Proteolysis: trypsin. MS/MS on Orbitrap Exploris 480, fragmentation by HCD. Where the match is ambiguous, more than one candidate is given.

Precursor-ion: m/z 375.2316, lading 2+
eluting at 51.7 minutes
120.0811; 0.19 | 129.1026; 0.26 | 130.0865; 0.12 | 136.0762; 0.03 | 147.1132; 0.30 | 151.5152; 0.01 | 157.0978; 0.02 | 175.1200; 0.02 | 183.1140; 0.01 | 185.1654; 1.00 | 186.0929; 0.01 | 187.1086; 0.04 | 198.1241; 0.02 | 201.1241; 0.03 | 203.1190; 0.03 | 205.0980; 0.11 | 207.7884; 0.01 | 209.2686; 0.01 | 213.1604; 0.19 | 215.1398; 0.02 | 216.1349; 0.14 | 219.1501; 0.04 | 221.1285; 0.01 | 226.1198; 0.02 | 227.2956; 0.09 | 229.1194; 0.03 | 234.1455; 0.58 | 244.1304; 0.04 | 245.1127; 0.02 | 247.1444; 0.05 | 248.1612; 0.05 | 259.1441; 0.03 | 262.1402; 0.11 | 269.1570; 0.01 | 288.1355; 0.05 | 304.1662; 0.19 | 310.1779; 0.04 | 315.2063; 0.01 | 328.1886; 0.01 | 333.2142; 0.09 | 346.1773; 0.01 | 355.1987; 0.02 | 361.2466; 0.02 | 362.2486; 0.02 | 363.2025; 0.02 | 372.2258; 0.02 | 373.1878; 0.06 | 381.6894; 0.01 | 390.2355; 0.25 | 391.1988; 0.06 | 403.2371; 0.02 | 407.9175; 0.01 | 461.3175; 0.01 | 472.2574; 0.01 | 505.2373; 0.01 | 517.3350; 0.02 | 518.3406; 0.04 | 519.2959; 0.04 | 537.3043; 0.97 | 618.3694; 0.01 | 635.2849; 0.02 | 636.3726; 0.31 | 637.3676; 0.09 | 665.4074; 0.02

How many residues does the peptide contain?
The peptide is 7 residues long.

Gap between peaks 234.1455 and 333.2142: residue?
The interval measures 99.0687 and matches valine (V), residue mass 99.0684.

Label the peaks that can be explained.
147.1132 is y(1) +K; 234.1455 is y(2) +S; 333.2142 is y(3) +V; 390.2355 is y(4) +G; 537.3043 is y(5) +F; 269.1570 is y(5) 2+; 636.3726 is y(6) +V; 213.1604 is b(2) +IV; 129.1026 is y(1)-H2O; 130.0865 is y(1)-NH3; 216.1349 is y(2)-H2O; 315.2063 is y(3)-H2O; 372.2258 is y(4)-H2O; 187.1086 is y(4)-NH3 2+; 519.2959 is y(5)-H2O; 310.1779 is y(6)-NH3 2+; 185.1654 is a(2); 157.0978 is internal GV; 205.0980 is internal FG; 219.1501 is internal VF-CO; 226.1198 is internal GVS-H2O; 244.1304 is internal GVS; 247.1444 is internal VF; 304.1662 is internal VFG; 391.1988 is internal FGVS; 403.2371 is internal VFGV; 120.0811 is immonium F

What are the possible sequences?
IVFGVSK
Confidence: very strong

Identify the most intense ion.
The peak at m/z 185.1654 belongs to a(2), i.e. the first 2 residues (IV), charge 1+, minus CO.

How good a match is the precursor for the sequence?
The theoretical m/z is 375.2314, which gives an error of +0.4 ppm.

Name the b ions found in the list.
b2.